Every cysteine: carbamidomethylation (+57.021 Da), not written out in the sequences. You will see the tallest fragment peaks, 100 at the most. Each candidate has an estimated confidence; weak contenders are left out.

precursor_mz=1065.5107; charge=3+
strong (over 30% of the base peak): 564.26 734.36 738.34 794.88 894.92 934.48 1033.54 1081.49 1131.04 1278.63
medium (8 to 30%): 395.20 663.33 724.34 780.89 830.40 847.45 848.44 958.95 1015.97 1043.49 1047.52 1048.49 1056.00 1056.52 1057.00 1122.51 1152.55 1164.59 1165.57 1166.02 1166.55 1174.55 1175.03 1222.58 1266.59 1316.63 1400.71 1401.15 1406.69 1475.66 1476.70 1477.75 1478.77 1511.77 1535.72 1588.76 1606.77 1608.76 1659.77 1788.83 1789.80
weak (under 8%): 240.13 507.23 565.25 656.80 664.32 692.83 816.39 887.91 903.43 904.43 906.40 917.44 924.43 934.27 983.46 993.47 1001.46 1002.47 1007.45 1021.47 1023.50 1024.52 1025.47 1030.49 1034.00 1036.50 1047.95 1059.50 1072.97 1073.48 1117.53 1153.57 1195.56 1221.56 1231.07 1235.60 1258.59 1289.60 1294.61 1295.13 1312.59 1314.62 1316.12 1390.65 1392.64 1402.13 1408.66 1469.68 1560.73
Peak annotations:
- 240.13: b2-H2O
- 395.20: b3
- 507.23: y4
- 564.26: y5
- 656.80: b10++
- 663.33: y6
- 734.36: y7
- 738.34: b11++
- 794.88: b12++
- 830.40: b13++
- 847.45: y8
- 894.92: b14++
- 917.44: y9-NH3
- 934.48: y9
- 958.95: b15++
- 1007.45: b16-NH3++
- 1015.97: b16++
- 1033.54: y10
- 1059.50: prec-H2O+++
- 1072.97: b17-NH3++
- 1081.49: b17++
- 1122.51: b18-NH3++
- 1131.04: b18++
- 1164.59: y11
- 1166.02: b19-NH3++
- 1174.55: b19++
- 1222.58: b20-NH3++
- 1231.07: b20++
- 1266.59: b21++
- 1278.63: y12
- 1294.61: y22++
- 1312.59: b10
- 1316.12: b22++
- 1406.69: y13
- 1475.66: b11
- 1535.72: y14
- 1588.76: b12
- 1606.77: y15
- 1659.77: b13
- 1788.83: b14
Leading candidate: KEHPDRFIECYIAEQNMVSIAVGCATR
Posterior probability: 99%
Not ruled out: none close
Elemental formula: C136H216N40O43S3; Monoisotopic mass: 3193.5107 Da; Cleavages seen: 16 of 26; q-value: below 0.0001; Protein match: Transketolase (Tkt, P40142); Protein positions: 353-379; Organism: Mus musculus

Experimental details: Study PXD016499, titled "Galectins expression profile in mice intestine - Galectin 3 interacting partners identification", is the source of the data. Sample from Mus musculus. Sample conditions: strain: C57BL/6; material: jejunum enterocytes. For digestion, trypsin was used. Note that fragmentation was by HCD.